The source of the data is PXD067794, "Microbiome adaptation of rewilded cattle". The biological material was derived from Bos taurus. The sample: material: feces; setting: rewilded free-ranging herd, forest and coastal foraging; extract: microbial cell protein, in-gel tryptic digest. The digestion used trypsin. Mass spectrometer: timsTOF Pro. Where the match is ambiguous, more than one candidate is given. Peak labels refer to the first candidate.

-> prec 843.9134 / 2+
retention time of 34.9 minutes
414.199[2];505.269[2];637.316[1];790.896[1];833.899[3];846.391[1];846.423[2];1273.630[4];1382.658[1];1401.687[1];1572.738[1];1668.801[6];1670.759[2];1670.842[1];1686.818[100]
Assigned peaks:
- y5, 505.269
- y12, 1273.630
- y12++, 637.316
- y13 +Q, 1401.687
- b4, 414.199
- b13, 1382.658
- precursor, 1686.818
Top hit: LGDQPDENTVIEAASK [90%]
Modified residues: none | Calculated mass: 1685.8108 Da | Intensity explained: 87% | Bond coverage: 4 of 15 | Observed mass: 1685.812 Da | Stretches of unproven order: L1-D3, P5-I11, E12-A13, A14-K16